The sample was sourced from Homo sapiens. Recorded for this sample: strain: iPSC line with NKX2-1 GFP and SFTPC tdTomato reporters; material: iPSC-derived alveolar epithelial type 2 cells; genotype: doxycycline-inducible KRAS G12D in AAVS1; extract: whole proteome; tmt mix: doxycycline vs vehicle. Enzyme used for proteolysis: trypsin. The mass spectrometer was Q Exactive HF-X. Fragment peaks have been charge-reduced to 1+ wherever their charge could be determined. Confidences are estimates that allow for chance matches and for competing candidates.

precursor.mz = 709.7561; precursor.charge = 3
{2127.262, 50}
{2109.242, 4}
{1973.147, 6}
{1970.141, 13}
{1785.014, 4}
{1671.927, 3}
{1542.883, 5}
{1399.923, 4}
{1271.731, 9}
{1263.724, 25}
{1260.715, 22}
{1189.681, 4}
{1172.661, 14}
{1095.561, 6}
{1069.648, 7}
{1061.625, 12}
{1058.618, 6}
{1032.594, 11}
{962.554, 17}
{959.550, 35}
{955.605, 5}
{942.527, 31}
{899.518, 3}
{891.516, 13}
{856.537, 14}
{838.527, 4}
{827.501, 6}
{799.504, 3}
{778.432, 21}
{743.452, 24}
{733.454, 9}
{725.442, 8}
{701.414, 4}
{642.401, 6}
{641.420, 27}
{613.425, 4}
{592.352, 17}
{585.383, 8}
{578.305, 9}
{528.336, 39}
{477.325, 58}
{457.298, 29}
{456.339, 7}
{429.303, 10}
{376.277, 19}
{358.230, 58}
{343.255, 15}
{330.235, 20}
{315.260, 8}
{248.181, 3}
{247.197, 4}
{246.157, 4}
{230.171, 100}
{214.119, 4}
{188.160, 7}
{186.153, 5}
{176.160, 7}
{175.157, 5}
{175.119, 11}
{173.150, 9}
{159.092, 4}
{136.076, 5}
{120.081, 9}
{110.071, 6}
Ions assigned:
y1: 175.119
whole tag: 230.171
a1: 315.260
b1: 343.255
b2: 456.339
b3: 585.383
b4: 642.401
b5-H2O: 725.442
y4: 733.454
b5: 743.452
b6-H2O: 838.527
b6: 856.537
y6-NH3: 942.527
b7: 955.605
y6: 959.550
y7: 1058.618
b8: 1069.648
y8: 1172.661
y9: 1271.731
y12: 1542.883
y13: 1671.927
y14: 1785.014
prec: 2127.262
Leading candidate: (tmt)-LLEGTIVNVPEK(tmt)NSR (99%)
Elemental formula: C88[13C]8H165N23[15N]2O28
Calculated mass: 2126.2465 Da
Precursor error: -0.0 ppm
Bond coverage: 11 of 14
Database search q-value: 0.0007
Species: Homo sapiens